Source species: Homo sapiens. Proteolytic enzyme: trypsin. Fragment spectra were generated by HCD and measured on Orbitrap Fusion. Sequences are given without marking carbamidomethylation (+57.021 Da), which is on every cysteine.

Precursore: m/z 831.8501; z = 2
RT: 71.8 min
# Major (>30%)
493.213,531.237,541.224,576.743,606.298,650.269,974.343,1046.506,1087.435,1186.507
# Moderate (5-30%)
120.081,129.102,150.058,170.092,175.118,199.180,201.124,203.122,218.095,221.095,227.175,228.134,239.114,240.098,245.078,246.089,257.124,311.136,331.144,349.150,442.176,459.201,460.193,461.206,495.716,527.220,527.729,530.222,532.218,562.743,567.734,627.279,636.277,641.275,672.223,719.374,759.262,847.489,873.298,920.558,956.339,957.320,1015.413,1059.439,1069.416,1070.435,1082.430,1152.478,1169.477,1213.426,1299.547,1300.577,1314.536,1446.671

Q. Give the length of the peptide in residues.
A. The peptide is 14 residues long.

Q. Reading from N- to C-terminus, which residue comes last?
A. Residue: methionine (M).

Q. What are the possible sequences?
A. {"NMCEHSNTLVQQAM": "90%"}

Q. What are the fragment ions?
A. 150.058 is y1; 218.095 is a2; 221.095 is y2; 246.089 is b2; 331.144 is y3-H2O; 349.150 is y3; 459.201 is y4-H2O; 460.193 is y4-NH3; 672.223 is b5; 759.262 is b6; 873.298 is b7; 956.339 is b8-H2O; 957.320 is b8-NH3; 974.343 is b8; 1069.416 is b9-H2O; 1087.435 is b9; 1169.477 is b10-NH3; 1186.507 is b10; 1314.536 is b11

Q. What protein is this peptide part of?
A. Serine/threonine-protein kinase mTOR (MTOR, P42345), residues 1997 to 2010.

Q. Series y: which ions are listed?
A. y1, y2 and y3.

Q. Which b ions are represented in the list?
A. b2, b5, b6, b7, b8, b9, b10 and b11.